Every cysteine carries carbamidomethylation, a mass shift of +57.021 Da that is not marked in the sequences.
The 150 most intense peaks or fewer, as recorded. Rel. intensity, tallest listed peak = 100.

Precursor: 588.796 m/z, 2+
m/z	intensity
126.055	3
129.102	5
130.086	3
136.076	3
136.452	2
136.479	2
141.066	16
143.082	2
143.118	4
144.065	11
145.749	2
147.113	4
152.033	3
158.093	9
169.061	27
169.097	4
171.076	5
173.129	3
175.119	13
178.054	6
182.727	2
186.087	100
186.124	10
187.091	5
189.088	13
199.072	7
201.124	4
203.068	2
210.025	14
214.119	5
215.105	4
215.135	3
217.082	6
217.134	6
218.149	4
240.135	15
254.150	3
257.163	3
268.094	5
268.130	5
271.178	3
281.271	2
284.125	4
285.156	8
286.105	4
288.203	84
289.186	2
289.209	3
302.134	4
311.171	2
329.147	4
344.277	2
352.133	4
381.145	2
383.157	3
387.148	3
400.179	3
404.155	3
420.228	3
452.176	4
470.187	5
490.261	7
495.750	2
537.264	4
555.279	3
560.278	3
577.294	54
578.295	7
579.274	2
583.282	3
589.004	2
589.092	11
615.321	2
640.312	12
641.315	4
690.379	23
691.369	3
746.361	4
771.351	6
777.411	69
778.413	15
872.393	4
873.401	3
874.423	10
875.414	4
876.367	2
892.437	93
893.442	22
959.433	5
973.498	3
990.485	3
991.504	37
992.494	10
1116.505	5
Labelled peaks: 158.093 = a2+ | 169.061 = b2-NH3+ | 173.129 = int(SI-CO) | 175.119 = y1+ | 186.087 = b2+ | 186.124 = int(NV-CO) | 187.091 = b2+ isotope | 201.124 = int(SI) | 203.068 = int(DS) | 214.119 = int(NV) | 215.105 = int(VD) | 257.163 = a3+ | 268.130 = b3-NH3+ | 271.178 = y2-NH3+ | 284.125 = int(VDS-H2O) | 285.156 = b3+ | 288.203 = y2+ | 289.209 = y2+ isotope | 302.134 = int(VDS) | 329.147 = int(NVD) | 383.157 = b4-NH3+ | 400.179 = b4+ | 470.187 = b5-NH3+ | 490.261 = y4+ | 577.294 = y5+ | 578.295 = y5+ isotope | 690.379 = y6+ | 777.411 = y7+ | 778.413 = y7+ isotope | 874.423 = y8-H2O+ | 875.414 = y8-NH3+ | 892.437 = y8+ | 893.442 = y8+ isotope | 973.498 = y9-H2O+ | 991.504 = y9+
Match: ANVDSISSDIR (99%)
Mods: none
Chemical formula: C47H81N15O20
Calculated mass: 1175.5782 Da
Bond coverage: 8 of 10
Measured neutral mass: 1175.577 Da
Termini: one end was not made by the enzyme

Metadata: The protease here was trypsin. Instrument: Q Exactive, HCD.